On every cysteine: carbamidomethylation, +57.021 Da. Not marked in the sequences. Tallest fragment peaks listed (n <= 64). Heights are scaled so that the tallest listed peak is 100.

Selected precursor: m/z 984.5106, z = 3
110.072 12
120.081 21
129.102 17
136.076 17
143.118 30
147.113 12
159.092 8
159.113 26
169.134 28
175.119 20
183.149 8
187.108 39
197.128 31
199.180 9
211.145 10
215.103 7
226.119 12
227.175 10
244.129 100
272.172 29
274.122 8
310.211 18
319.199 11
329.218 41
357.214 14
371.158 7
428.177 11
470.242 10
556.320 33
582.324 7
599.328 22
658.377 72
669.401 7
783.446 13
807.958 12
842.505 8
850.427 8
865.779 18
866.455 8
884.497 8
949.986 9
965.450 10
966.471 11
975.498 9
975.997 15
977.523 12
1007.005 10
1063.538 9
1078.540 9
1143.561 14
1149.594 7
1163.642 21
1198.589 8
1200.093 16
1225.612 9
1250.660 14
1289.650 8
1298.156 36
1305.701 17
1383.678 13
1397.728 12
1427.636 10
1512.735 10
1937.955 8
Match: SVGIPVLCLNATDDVFSPSHAIPIETAK (very strong)
Mods: only the fixed ones
Calculated mass: 2950.5110 Da
Mass error: -0.4 ppm
Bond coverage: 15 of 27
Taxon: Mus musculus
Measured neutral mass: 2950.510 Da
Annotation:
- immonium H, 110.072
- immonium F, 120.081
- y1-H2O+, 129.102
- y1+, 147.113
- a2+, 159.113
- internal-PV-CO, 169.134
- internal-IP-CO, 183.149
- b2+, 187.108
- internal-PV, 197.128
- internal-IP, 211.145
- internal-DV, 215.103
- b3-H2O+, 226.119
- b3+, 244.129
- internal-LC, 274.122
- internal-IPV, 310.211
- y3+, 319.199
- a4+, 329.218
- b4+, 357.214
- internal-PVLC, 470.242
- y11++, 582.324
- y6+, 658.377
- y8+, 842.505
- y18++, 949.986
- y19++, 1007.005
- y20++, 1063.538
- y21++, 1143.561
- y11+, 1163.642
- y22++, 1200.093
- y12+, 1250.660
- y24-NH3++, 1289.650
- y24++, 1298.156
- y13+, 1397.728

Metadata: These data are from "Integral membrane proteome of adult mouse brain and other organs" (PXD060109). Sample: Mus musculus. The sample: genotype: wild type; material: forebrain; extract: integral membrane fraction (carbonate-extracted); time: adult. The digesting enzyme was trypsin.